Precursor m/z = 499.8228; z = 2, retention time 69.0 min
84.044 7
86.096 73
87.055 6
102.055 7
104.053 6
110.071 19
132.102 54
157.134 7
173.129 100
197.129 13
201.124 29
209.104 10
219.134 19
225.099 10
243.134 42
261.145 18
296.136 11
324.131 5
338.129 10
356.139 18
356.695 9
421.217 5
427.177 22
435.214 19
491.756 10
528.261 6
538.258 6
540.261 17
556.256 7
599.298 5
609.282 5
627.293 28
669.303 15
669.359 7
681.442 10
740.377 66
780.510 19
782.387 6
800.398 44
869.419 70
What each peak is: Imm-Q-NH3 at 84.044, Imm-L/I at 86.096, y1+ at 132.102, a2+ at 157.134, y2-H2O+ at 201.124, y2+ at 219.134, b6+ at 681.442, b7+ at 780.510
Rank 1: ALQRVLVSL
Confidence: 0.75
Could also be: GRQLLLVSL (prob. 0.15)
More than one peptide fits the precursor and some of the fragments.
Measured neutral mass: 997.631 Da
Likely also present: SLMSHAIEL (2+), giving y2+ at 261.145, b5+ at 556.256, b6+ at 627.293, y6+ at 669.359, b7+ at 740.377, y7+ at 800.398, b8+ at 869.419

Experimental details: The sample comes from Homo sapiens. The sample: run type: fraction series; strain: SK-N-MC expressing HLA-A*02:01; material: cells; health: Ewing sarcoma; treatment: interferon gamma; dose: 100 IU/mL; time: 24 h; extract: HLA class I peptides (bb7.2 immunoprecipitation); fraction: 5. The samples were not digested with a protease. Acquisition: HCD on Orbitrap Fusion.